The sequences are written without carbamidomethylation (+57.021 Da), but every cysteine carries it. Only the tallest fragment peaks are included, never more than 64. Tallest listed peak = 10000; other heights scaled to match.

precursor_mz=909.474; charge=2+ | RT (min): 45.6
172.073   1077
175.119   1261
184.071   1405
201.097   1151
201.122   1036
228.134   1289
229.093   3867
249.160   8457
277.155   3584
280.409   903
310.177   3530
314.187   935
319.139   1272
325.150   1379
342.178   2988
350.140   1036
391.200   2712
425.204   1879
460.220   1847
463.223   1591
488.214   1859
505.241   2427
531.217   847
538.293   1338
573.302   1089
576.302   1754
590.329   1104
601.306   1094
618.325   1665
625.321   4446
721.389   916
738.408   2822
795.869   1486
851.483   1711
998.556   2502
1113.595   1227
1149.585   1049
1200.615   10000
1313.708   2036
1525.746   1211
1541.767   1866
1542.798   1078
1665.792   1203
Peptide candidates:
  YLNNISDFLLSLDYK - 0.99
Mods: none | Formula: C85H128N18O26 | Order taken from the database: Y1-L2, Y14-K15
Peak labels: 201.10 -> internal NN-CO | 228.13 -> internal LN | 229.09 -> internal NN | 249.16 -> a2 | 277.16 -> b2 | 310.18 -> y2 | 342.18 -> internal LNN | 391.20 -> b3 | 425.20 -> y3 | 463.22 -> internal ISDF | 488.21 -> b4-NH3 | 505.24 -> b4 | 538.29 -> y4 | 590.33 -> a5 | 601.31 -> b5-NH3 | 618.33 -> b5 | 625.32 -> y5 | 721.39 -> y6-NH3 | 738.41 -> y6 | 851.48 -> y7 | 998.56 -> y8 | 1113.60 -> y9 | 1200.62 -> y10 | 1313.71 -> y11 | 1541.77 -> y13

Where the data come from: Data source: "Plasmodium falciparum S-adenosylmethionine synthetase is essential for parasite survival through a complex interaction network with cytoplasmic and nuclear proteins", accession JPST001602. Sample conditions: organism: Plasmodium falciparum; strain: NF54; extract: streptavidin pull-down of biotinylated proteins; method: nanoLC-MS/MS Orbitrap Exploris 480 DDA positive mode. Enzyme used for proteolysis: trypsin. Acquired with HCD fragmentation.